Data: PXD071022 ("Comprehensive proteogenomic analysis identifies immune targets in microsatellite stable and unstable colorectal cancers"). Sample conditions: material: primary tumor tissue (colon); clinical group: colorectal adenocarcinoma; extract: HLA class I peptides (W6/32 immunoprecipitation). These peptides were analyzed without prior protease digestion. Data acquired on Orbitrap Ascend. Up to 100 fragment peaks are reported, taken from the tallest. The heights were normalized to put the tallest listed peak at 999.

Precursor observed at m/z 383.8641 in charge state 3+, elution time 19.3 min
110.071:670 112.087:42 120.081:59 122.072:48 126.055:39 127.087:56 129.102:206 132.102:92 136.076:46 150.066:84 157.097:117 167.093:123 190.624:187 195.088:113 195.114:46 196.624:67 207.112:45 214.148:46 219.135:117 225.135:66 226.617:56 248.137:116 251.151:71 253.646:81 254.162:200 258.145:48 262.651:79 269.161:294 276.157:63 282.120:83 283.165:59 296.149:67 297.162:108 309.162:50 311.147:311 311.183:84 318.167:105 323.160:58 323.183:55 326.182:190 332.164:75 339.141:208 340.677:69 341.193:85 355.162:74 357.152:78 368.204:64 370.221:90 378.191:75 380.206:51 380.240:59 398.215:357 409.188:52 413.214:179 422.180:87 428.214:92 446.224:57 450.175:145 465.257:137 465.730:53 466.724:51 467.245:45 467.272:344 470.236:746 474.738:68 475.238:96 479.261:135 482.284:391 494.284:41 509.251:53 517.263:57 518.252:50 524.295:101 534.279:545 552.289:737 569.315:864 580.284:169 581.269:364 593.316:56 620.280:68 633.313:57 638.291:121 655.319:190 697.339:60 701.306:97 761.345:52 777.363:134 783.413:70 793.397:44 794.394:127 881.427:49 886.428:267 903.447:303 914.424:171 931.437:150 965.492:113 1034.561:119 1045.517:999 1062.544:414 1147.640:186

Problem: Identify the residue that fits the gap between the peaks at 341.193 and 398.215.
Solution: Difference 57.022, in line with glycine (G) (residue mass 57.021).

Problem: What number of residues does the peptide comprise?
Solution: 12 residues in total.

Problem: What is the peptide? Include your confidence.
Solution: SPRGPGQGSGHL
ID confidence: 0.99
Alternative assignments: n/a

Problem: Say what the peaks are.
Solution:
m/z 1045.517: y11-NH3
m/z 470.236: y5
m/z 552.289: b6
m/z 110.071: immonium H
m/z 534.279: b6-H2O
m/z 1062.544: y11
m/z 581.269: y6-NH3
m/z 398.215: b4
m/z 269.161: y2
m/z 339.141: int. GSGH
m/z 254.162: int. PR
m/z 326.182: y3
m/z 655.319: y7
m/z 413.214: y4
m/z 580.284: y6-H2O
m/z 465.257: int. PRGPG
m/z 167.093: int. GH-CO
m/z 638.291: y7-NH3
m/z 157.097: a2
m/z 248.137: b5^2
m/z 195.088: int. GH
m/z 965.492: y10
m/z 524.295: a6
m/z 132.102: y1
m/z 370.221: a4
m/z 341.193: b3
m/z 311.183: int. PRG
m/z 282.120: int. SGH
m/z 378.191: p-NH3^3
m/z 332.164: b7-NH3^2
m/z 251.151: y2-H2O
m/z 340.677: b7^2
m/z 474.738: y10-NH3^2
m/z 368.204: int. RGPG
m/z 593.316: int. PRGPGQ
m/z 226.617: y5-H2O^2
m/z 323.183: b3-H2O
m/z 380.206: b4-H2O
m/z 881.427: b10
m/z 207.112: y4^2
m/z 112.087: immonium R-NH3

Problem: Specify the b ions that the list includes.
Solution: b3, b4, b5, b6, b7 and b10.